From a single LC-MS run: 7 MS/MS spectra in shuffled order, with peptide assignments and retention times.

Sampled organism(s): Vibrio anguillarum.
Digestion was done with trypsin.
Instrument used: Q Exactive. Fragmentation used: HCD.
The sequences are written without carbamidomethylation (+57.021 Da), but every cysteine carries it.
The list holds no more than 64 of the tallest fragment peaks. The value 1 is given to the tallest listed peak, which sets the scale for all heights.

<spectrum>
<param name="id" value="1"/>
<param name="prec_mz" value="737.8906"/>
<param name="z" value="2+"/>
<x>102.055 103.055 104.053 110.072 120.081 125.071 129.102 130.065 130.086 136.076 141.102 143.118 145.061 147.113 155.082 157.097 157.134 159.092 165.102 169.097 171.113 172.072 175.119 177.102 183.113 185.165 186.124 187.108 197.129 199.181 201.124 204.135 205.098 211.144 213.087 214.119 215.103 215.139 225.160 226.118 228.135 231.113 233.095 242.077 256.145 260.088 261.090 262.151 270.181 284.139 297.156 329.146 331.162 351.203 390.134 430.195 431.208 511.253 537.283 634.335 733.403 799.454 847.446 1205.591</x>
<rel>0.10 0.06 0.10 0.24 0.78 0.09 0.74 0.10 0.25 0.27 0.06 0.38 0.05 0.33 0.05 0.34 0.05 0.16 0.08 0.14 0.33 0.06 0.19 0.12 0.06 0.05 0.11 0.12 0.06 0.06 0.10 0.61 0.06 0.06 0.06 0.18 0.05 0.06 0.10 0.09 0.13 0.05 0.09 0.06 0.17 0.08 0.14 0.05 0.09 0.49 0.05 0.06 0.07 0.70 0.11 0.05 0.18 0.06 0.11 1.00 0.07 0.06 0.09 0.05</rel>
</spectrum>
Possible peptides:
1. VGLGSDVNVPWFGK	0.99
Identified fragments: y1 at 147.11; y2 at 204.14; y3 at 351.20; y4 at 537.28; y5 at 634.34; y6 at 733.40; y7 at 847.45; y11 at 1205.59; b2 at 157.10; b3 at 270.18; y1-17 at 130.09; y2-18 at 186.12; y2-17 at 187.11; b6-18 at 511.25; a2 at 129.10; internal GL-28 at 143.12; internal GS at 145.06; internal GL at 171.11; internal FG-28 at 177.10; internal VP at 197.13; internal FG at 205.10; internal VN at 214.12; internal DV at 215.10; internal GLG at 228.14; internal GSD-18 at 242.08; internal PW-28 at 256.15; internal GSD at 260.09; internal PW at 284.14; internal DVN at 329.15; internal PWF at 431.21; imm F at 120.08; imm W at 159.09
Eluted at 41.0 min

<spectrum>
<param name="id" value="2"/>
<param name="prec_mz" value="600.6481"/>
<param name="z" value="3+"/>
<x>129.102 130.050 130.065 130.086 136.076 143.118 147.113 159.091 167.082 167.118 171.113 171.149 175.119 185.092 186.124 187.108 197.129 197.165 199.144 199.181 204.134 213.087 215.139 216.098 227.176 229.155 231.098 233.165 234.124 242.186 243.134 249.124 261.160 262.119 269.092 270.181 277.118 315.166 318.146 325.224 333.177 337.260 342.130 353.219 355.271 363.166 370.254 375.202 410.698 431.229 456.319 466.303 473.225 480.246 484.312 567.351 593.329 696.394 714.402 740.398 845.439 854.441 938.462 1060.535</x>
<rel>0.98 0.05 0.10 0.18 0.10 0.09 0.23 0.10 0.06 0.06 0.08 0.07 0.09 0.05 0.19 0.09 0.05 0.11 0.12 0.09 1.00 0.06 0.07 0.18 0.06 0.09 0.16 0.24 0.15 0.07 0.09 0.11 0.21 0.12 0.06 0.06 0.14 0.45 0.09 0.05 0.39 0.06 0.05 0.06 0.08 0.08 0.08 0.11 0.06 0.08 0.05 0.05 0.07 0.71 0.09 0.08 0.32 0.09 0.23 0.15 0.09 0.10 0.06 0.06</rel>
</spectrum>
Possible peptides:
1. KLLETEMTNFLFEGK	0.99
Identified fragments: y1 at 147.11; y2 at 204.13; y3 at 333.18; y4 at 480.25; y5 at 593.33; y6 at 740.40; y7 at 854.44; b2 at 242.19; b3 at 355.27; b4 at 484.31; b6 at 714.40; b7 at 845.44; b9 at 1060.54; y1-18 at 129.10; y1-17 at 130.09; y2-18 at 186.12; y2-17 at 187.11; y3-18 at 315.17; y8-17 at 938.46; b3-18 at 337.26; b4-18 at 466.30; b5-18 at 567.35; b6-18 at 696.39; a4 at 456.32; internal LL-28 at 199.18; internal ET-18 at 213.09; internal LE-28 at 215.14; internal TN at 216.10; internal LL at 227.18; internal ET at 231.10; internal FL-28 at 233.17; internal NF-28 at 234.12; internal LE at 243.13; internal FE-28 at 249.12; internal FL at 261.16; internal NF at 262.12; internal FE at 277.12; internal TNF at 363.17; internal NFL at 375.20; internal LETE at 473.23
Eluted at 37.7 min

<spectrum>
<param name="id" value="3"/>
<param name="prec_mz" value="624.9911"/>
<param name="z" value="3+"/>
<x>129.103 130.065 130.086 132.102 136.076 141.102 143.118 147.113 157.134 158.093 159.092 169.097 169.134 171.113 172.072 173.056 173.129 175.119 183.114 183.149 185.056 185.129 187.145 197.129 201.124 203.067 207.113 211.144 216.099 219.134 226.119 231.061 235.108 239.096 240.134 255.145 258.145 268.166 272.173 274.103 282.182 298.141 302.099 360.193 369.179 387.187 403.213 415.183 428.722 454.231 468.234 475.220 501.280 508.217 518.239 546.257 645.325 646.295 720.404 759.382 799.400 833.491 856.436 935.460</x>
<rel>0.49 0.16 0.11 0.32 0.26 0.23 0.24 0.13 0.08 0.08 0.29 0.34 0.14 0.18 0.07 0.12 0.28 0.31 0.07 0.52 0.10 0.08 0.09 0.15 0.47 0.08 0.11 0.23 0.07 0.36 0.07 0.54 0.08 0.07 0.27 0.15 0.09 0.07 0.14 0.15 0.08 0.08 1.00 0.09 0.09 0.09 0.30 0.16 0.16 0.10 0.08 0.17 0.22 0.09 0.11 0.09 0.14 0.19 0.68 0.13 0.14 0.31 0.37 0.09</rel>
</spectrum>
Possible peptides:
1. APVYDVATVTPLQDMPR	0.99
Identified fragments: y1 at 175.12; y2 at 272.17; y3 at 403.21; y4 at 518.24; y5 at 646.30; y6 at 759.38; y7 at 856.44; y7^2 at 428.72; b2 at 169.10; b3 at 268.17; b5 at 546.26; b6 at 645.33; y1-17 at 158.09; y2-17 at 255.15; b8-18 at 799.40; a2 at 141.10; internal PVY at 360.19; internal DVAT at 387.19; internal PLQD at 454.23; internal PVYD at 475.22; imm Y at 136.08
Another precursor seems to contribute: DDAILPLATYR/2 at m/z 624.34, with b2 at 231.06; b3 at 302.10; b4 at 415.18; y6 at 720.40; y7 at 833.49
Eluted at 36.4 min

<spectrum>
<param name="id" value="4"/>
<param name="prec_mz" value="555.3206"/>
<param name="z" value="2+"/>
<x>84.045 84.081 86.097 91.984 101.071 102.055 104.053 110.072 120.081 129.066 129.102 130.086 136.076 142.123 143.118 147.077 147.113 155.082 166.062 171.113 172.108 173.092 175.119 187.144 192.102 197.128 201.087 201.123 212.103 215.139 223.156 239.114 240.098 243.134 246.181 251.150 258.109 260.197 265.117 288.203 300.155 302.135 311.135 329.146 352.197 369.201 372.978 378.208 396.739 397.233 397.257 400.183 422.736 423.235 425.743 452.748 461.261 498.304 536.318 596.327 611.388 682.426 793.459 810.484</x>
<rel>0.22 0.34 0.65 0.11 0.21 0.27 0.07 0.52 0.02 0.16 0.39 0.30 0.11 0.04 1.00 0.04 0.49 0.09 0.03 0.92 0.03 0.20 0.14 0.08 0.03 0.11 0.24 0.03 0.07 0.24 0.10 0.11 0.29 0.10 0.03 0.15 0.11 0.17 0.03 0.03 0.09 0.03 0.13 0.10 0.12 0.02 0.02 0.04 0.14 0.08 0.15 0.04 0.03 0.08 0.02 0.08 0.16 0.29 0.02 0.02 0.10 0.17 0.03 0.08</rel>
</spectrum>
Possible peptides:
1. VAEQALTHIK	0.99
Identified fragments: y1 at 147.11; y2 at 260.20; y3 at 397.26; y4 at 498.30; y5 at 611.39; y6 at 682.43; y7 at 810.48; b2 at 171.11; b3 at 300.16; y1-18 at 129.10; y1-17 at 130.09; y7-17 at 793.46; y7-18^2 at 396.74; y7-17^2 at 397.23; y8-18^2 at 461.26; a2 at 143.12; internal AE-28 at 173.09; internal LT-28 at 187.14; internal LT-18 at 197.13; internal AE at 201.09; internal LT at 215.14; internal HI-28 at 223.16; internal TH at 239.11; internal EQ-18 at 240.10; internal HI at 251.15; internal EQ at 258.11; internal AEQ-18 at 311.14; internal AEQ at 329.15; internal LTH at 352.20; internal AEQA at 400.18; internal ALTH at 423.24; imm E-18 at 84.05; imm K-17 at 84.08; imm L/I at 86.10; imm Q at 101.07; imm E at 102.06; imm H at 110.07
Eluted at 13.3 min

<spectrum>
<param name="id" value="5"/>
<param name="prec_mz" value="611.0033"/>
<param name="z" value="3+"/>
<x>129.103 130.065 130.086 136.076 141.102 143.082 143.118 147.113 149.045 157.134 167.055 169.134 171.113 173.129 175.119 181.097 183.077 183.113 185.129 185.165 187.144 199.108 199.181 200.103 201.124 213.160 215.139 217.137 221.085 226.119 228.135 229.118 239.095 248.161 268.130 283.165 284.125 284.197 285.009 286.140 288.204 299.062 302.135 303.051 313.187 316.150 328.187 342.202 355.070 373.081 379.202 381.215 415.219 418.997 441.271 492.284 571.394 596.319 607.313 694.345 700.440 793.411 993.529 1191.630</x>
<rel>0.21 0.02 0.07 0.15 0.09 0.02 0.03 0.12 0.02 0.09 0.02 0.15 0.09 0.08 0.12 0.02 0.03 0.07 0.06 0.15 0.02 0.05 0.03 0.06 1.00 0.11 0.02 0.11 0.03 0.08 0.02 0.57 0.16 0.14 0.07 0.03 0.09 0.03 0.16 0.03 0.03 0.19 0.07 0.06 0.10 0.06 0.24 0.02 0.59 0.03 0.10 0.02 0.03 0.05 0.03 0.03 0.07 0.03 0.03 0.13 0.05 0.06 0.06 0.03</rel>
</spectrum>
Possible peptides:
1. DLVLAQPTSLVSDIMTK	0.99
Identified fragments: y1 at 147.11; y2 at 248.16; y3 at 379.20; y4 at 492.28; y5 at 607.31; y6 at 694.35; y7 at 793.41; y9 at 993.53; y11 at 1191.63; y11^2 at 596.32; b2 at 229.12; b3 at 328.19; b4 at 441.27; y1-18 at 129.10; y1-17 at 130.09; y3-18^2 at 181.10; a2 at 201.12; internal LA-28 at 157.13; internal PT-28 at 171.11; internal LA at 185.13; internal LV-28 at 185.17; internal PT at 199.11; internal AQ at 200.10; internal LV at 213.16; internal QP at 226.12; internal PTS-18 at 268.13; internal VSD-18 at 284.13; internal VLA at 284.20; internal PTS at 286.14; internal VSD at 302.14; internal LAQ at 313.19; internal SDI at 316.15; internal LVSD at 415.22
Eluted at 55.2 min

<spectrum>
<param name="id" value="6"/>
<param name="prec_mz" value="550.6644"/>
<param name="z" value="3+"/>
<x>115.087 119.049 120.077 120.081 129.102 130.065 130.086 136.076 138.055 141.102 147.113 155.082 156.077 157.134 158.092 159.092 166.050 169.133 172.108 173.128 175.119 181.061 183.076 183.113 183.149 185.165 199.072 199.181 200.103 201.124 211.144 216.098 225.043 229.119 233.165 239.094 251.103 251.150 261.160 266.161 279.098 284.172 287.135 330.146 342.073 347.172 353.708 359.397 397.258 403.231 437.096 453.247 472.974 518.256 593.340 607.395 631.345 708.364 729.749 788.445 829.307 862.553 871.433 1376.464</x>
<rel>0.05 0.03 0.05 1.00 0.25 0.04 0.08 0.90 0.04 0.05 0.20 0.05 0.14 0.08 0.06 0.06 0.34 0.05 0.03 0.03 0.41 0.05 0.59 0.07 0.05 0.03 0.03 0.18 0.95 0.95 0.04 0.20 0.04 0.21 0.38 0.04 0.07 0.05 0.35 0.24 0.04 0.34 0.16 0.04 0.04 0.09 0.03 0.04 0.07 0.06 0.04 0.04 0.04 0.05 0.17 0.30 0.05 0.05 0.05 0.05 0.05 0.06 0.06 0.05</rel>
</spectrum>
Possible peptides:
1. AQFLLSQAALPLLHK	0.99
Identified fragments: y1 at 147.11; y2 at 284.17; y3 at 397.26; y5 at 607.40; y8 at 862.55; b2 at 200.10; b3 at 347.17; y1-18 at 129.10; y1-17 at 130.09; y2-18 at 266.16; b2-17 at 183.08; b3-17 at 330.15; a2 at 172.11; internal SQA at 287.14; imm F at 120.08
Eluted at 38.0 min

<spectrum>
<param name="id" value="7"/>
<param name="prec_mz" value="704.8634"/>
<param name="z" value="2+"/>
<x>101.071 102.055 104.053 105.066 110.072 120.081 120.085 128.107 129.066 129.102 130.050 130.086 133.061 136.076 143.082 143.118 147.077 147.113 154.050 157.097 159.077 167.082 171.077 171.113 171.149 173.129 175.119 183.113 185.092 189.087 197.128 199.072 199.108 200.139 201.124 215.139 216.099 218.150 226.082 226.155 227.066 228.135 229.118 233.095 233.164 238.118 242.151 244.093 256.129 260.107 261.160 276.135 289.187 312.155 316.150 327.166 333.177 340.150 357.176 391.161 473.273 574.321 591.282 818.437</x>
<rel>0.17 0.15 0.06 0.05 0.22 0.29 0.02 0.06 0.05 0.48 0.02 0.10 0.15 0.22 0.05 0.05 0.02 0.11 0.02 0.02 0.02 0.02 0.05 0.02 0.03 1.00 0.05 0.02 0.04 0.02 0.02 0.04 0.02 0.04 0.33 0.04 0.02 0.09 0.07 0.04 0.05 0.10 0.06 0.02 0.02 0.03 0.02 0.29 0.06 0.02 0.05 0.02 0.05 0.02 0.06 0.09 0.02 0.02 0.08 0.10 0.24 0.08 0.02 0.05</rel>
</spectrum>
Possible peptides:
1. SIDQFLMTPSAAK	0.99
Identified fragments: y1 at 147.11; y2 at 218.15; y3 at 289.19; y5 at 473.27; y6 at 574.32; y8 at 818.44; b2 at 201.12; b3 at 316.15; b5 at 591.28; y1-18 at 129.10; y1-17 at 130.09; y2-18 at 200.14; b2-18 at 183.11; a2 at 173.13; internal AA at 143.08; internal PS-28 at 157.10; internal SA at 159.08; internal PS-18 at 167.08; internal TP-28 at 171.11; internal PS at 185.09; internal TP at 199.11; internal DQ-28 at 216.10; internal ID at 229.12; internal MT at 233.10; internal FL-28 at 233.16; internal PSA-18 at 238.12; internal DQ at 244.09; internal PSA at 256.13; internal FL at 261.16; internal QF at 276.14; internal PSAA at 327.17; internal IDQ at 357.18; internal DQF at 391.16; imm Q at 101.07; imm M at 104.05; imm F at 120.08
Eluted at 30.9 min